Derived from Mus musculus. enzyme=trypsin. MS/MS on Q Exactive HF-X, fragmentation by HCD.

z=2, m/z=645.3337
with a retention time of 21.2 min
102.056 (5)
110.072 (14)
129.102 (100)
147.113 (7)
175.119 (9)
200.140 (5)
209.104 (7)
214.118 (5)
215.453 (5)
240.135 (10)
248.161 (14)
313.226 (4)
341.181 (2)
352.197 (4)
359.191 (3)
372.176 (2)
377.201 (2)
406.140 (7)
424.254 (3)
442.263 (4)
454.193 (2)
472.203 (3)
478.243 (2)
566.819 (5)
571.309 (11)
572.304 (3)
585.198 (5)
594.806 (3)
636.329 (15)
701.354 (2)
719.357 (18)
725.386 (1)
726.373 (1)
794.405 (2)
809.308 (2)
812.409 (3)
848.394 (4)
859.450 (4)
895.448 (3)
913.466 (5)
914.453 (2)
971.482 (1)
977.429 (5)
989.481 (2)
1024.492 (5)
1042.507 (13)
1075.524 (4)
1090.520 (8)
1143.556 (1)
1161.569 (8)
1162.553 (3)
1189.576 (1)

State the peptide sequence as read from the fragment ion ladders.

With a charge of 2+, the precursor at m/z 645.3337 amounts to 1288.653 Da as a neutral molecule.

y-ion ladder, read starting at the C-terminus, from H2O plus a proton (19.018):
y2 248.161: +229.143 = a gap that fits K + T (order open)
y3 377.201: +129.040 = E
y4 478.243: +101.042 = T
y 719.357: +241.114 = a gap that this step does not resolve
y 848.394: +129.037 = E
y 977.429: +129.035 = E
y 1090.520: +113.091 = L/I
y 1161.569: +71.049 = A
Gap between the last y ion and the whole peptide (MH+): 128.09 = K

b series, N-terminal end first, starting from the mass of a proton (1.007):
b2 200.140: +199.133 = a gap that fits A + K (order open)
b3 313.226: +113.086 = L/I
b4 442.263: +129.037 = E
b5 571.309: +129.046 = E
b7 725.386: +154.077 = a gap that fits G + P (order open)
b8 812.409: +87.023 = S
b9 913.466: +101.057 = T
b10 1042.507: +129.041 = E
What remains between the final b ion and the whole peptide (MH+, less water)? 229.14 = a gap that fits K + T (order open)

Sequence with mass gaps: KALEE[154.077]STE[229.143]. L stands for leucine or isoleucine, which have the same mass.

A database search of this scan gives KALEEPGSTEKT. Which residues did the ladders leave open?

Gap 154.077 -> PG (154.074)
Gap 229.143 -> KT (229.143)
The whole peptide comes to 1288.651 Da, against 1288.653 measured.

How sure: very high
What each peak is: 248.161 (y2), 377.201 (y3), 478.243 (y4), 719.357 (y7), 848.394 (y8), 977.429 (y9), 1090.520 (y10), 1161.569 (y11), 200.140 (b2), 313.226 (b3), 442.263 (b4), 571.309 (b5), 725.386 (b7), 812.409 (b8), 913.466 (b9), 1042.507 (b10), 102.056 (y1-H2O), 359.191 (y3-H2O), 701.354 (y7-H2O), 1143.556 (y11-H2O), 424.254 (b4-H2O), 794.405 (b8-H2O), 895.448 (b9-H2O), 1024.492 (b10-H2O), 636.329 (precursor-H2O^2), 372.176 (int(LEE)), 472.203 (int(PGSTE))